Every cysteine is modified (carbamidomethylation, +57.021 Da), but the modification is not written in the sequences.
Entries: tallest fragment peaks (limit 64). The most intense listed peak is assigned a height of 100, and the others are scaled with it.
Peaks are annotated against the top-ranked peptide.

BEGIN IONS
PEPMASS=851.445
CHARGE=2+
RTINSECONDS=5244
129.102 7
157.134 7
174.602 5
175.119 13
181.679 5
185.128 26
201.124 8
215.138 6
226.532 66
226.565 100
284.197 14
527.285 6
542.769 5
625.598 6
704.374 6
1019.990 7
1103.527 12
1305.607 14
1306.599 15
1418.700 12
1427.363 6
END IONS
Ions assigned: y1 +R (175.119); y5 (704.374); y11 (1305.607); y12 +L (1418.700); b2 +IA (185.128); b3 +V (284.197); a2 (157.134); y11 iso1 (1306.599)
Best match: IAVLSDADNVWTELR
How sure: 0.90
Alternatives: none close
Intensity explained: 31% | Cleavages seen: 5 of 14 | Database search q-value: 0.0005 | Protein: Sec1-like protein (FOMPIDRAFT_1142934, S8FXI3) | Observed mass: 1700.875 Da

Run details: The sample was sourced from Fomitopsis pinicola. Proteins run briefly into SDS-PAGE, excised as a single band, trypsin digested; peptides analysed by LC-MS/MS on an Orbitrap (Q-Exactive HF / Exploris 480). Proteins were proteolysed with trypsin. Mass spectrometer: Orbitrap Exploris 480.